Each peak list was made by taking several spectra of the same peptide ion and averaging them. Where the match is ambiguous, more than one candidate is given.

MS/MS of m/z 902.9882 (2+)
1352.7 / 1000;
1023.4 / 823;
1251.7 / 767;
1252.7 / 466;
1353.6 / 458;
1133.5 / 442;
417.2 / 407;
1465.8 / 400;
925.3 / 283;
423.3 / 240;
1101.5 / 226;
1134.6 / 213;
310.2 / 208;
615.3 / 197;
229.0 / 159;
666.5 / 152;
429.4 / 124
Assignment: LLIITTQPYTEDEIR
Chance of being right: 0.90
Competing matches: none
Share of listed intensity explained: 68%
Bonds covered: 5 of 14
Order not fixed by the main ion series: T6-P8, Y9-D12, E13-R15
Ions assigned: y11 (1352.7) | y10 (1251.7) | y10 iso1 (1252.7) | y11 iso1 (1353.6) | y9-NH3 (1133.5) | y3 (417.2) | y12 (1465.8) | y7 (925.3) | y9-NH3 iso1 (1134.6)

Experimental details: The sample was sourced from Zea mays. Fragmentation = HCD. Fragments were measured at unit resolution, so match them within 0.5 m/z.